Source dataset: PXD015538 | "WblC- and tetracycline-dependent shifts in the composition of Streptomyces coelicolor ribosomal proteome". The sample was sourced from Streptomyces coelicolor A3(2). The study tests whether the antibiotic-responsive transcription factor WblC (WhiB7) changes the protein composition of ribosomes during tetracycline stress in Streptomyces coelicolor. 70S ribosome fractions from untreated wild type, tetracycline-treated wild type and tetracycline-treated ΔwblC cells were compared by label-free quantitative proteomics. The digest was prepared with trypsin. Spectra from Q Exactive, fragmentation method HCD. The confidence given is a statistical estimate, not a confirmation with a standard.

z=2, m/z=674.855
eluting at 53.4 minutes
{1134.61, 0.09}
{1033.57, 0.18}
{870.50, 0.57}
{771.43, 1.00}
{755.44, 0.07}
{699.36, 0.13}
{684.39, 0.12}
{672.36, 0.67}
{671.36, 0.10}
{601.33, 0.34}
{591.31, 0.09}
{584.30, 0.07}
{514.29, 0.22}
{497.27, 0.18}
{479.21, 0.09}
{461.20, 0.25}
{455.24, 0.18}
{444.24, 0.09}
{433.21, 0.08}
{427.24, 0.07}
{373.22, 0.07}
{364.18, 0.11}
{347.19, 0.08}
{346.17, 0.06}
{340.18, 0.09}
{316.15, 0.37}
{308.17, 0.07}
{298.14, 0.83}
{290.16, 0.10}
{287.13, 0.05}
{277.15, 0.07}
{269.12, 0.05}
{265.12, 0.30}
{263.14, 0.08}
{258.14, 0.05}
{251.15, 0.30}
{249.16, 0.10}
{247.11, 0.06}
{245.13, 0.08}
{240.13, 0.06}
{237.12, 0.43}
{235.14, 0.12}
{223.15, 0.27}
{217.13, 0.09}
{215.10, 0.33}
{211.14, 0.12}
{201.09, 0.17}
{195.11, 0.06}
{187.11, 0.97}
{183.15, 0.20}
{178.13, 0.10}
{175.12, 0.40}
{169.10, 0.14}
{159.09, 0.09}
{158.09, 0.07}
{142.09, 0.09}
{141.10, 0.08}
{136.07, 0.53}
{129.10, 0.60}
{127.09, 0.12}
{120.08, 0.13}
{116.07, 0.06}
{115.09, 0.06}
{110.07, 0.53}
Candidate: DVTYVVASPLER, probability 0.99
Modifications: none
Calculated monoisotopic mass: 1347.7034 Da
Share of listed intensity explained: 67%
Bonds covered: 8 of 11
Protein match: Phosphoglycerate mutase (SCO4470, Q9F2R9)
Location: 59-70
Taxon: Streptomyces coelicolor
Precursor neutral mass: 1347.695 Da
Annotated peaks:
m/z 136.07: imm Y
m/z 158.09: y1-NH3
m/z 175.12: y1
m/z 183.15: int PL-CO
m/z 187.11: a2
m/z 211.14: int PL
m/z 215.10: b2
m/z 235.14: int YV-CO
m/z 237.12: int TY-CO
m/z 240.13: int VAS-H2O
m/z 247.11: int TY-H2O
m/z 258.14: int VAS
m/z 263.14: int YV
m/z 265.12: int TY
m/z 287.13: y2-NH3
m/z 298.14: b3-H2O
m/z 316.15: b3
m/z 340.18: int PLE
m/z 346.17: int VTY-H2O
m/z 364.18: int VTY
m/z 427.24: y8-NH3²⁺
m/z 461.20: b4-H2O
m/z 479.21: b4
m/z 497.27: y4-NH3
m/z 514.29: y4
m/z 584.30: y5-NH3
m/z 601.33: y5
m/z 672.36: y6
m/z 771.43: y7
m/z 870.50: y8
m/z 1033.57: y9
m/z 1134.61: y10